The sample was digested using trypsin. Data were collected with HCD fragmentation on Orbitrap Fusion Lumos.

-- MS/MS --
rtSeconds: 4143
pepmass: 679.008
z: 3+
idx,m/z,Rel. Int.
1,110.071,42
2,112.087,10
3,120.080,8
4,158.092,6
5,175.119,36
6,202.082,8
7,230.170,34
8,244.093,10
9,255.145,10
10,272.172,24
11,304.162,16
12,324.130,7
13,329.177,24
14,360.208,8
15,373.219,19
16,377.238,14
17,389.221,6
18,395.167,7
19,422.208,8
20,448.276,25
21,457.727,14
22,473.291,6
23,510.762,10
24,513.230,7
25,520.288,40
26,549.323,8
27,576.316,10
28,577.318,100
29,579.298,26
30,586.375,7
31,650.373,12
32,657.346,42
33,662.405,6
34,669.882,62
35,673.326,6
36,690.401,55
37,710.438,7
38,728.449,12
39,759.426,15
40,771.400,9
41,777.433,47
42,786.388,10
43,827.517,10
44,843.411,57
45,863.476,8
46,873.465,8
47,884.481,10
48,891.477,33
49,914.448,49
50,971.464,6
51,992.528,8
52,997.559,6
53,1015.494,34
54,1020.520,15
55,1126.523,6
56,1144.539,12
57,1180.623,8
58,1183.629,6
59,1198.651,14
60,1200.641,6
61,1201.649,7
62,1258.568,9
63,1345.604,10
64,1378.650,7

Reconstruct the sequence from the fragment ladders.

The precursor m/z of 679.008 at charge 3+ translates to a neutral mass of 2034.002 Da.

y-ion series, C-terminus onward, starting at 19.018 (water plus a proton):
y1 175.119: +156.101 = R
y2 272.172: +97.053 = P
y3 373.219: +101.047 = T
y4 520.288: +147.069 = F
y5 657.346: +137.058 = H
y6 786.388: +129.042 = E
y7 843.411: +57.023 = G
y8 914.448: +71.037 = A
y9 1015.494: +101.046 = T
y10 1144.539: +129.045 = E
y12 1345.604: +201.065 = possibly N + S (order not shown)
The last y ion falls 689.41 short of MH+, which corresponds to residues not identified by this step

The b series is read from the N-terminus and starts from a proton (1.007):
b1 377.238: +376.231 = F with the terminal +229.16
b2 448.276: +71.038 = A
b3 577.318: +129.042 = E
b4 690.401: +113.083 = L/I
b5 777.433: +87.032 = S
b6 891.477: +114.044 = N
b7 1020.520: +129.043 = E

The matched peptide is [+229.1629]-FAELSNETAGEHFTPR, calculated mass 2034.001 Da. These steps cannot tell L from I.

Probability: 0.99
Peak identities: y1 175.12, y2 272.17, y3 373.22, y4 520.29, y5 657.35, y5++ 329.18, y6 786.39, y7 843.41, y7++ 422.21, y8 914.45, y8++ 457.73, y9 1015.49, y10 1144.54, y12 1345.60, b1 377.24, b2 448.28, b3 577.32, b4 690.40, b5 777.43, b6 891.48, b7 1020.52, y1-NH3 158.09, y2-NH3 255.15, y10-H2O 1126.52, b5-H2O 759.43, b6-H2O 873.47, a3 549.32, a4 662.41, a6 863.48, a7 992.53, internal-SN 202.08, internal-NE 244.09, internal-GEH 324.13, internal-AGEH 395.17, immonium H 110.07, immonium R-NH3 112.09, immonium F 120.08, intact tag 230.17